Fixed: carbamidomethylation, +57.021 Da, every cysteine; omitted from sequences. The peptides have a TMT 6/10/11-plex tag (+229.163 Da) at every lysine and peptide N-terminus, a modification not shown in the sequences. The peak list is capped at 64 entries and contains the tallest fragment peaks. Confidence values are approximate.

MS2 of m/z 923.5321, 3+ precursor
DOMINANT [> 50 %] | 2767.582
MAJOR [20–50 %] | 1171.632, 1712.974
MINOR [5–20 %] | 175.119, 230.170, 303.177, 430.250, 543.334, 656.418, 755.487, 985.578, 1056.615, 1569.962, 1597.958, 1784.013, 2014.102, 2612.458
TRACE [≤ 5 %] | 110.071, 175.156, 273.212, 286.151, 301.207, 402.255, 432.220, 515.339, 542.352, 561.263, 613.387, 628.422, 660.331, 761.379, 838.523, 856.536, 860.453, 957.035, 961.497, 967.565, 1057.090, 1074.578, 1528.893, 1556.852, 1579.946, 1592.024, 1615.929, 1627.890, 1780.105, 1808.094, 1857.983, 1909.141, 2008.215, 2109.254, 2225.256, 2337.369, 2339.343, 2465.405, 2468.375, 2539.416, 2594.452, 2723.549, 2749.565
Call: AELLVTEAPSKPITVTVEEQR
ID confidence: 99%
Not ruled out: none
Modified residues: only the fixed ones; Formula: C117[13C]8H212N28[15N]2O39; Theoretical neutral mass: 2767.5737 Da; Mass error: +0.3 ppm; Share of listed intensity explained: 62%; Backbone bonds with an ion: 20 of 20; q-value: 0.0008; Protein: Basement membrane-specific heparan sulfate proteoglycan core protein (HSPG2, P98160); Species: Homo sapiens; Precursor neutral mass: 2767.574 Da; Order not fixed by the main ion series: none
Annotated peaks:
mz,ion
175.119,y1
230.170,intact tag
273.212,a1
286.151,y2-NH3
301.207,b1
303.177,y2
402.255,a2
430.250,b2
432.220,y3
515.339,a3
542.352,internal PSK
543.334,b3
561.263,y4
613.387,internal APSK
628.422,a4
656.418,b4
660.331,y5
755.487,b5
761.379,y6
838.523,b6-H2O
856.536,b6
860.453,y7
957.035,y15 2+
961.497,y8
967.565,b7-H2O
985.578,b7
1056.615,b8
1057.090,y17 2+
1074.578,y9
1171.632,y10
1528.893,y11
1569.962,a11
1579.946,b11-H2O
1597.958,b11
1615.929,y12
1712.974,y13
1780.105,a13
1784.013,y14
1808.094,b13
1909.141,b14
2008.215,b15
2014.102,y16
2109.254,b16
2337.369,b18
2339.343,y19
2468.375,y20
2594.452,b20

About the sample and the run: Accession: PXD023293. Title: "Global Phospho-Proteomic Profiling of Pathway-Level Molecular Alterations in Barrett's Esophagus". In terms of species, the sample is from Homo sapiens. Experimental condition: material: esophageal biopsy; multiplexed: Barrett's esophagus, paired adjacent normal and non-Barrett's control biopsies. Proteins were proteolysed with trypsin. The experiment used Q Exactive HF-X as its mass spectrometer. Note that fragments of known charge are reported as if singly charged.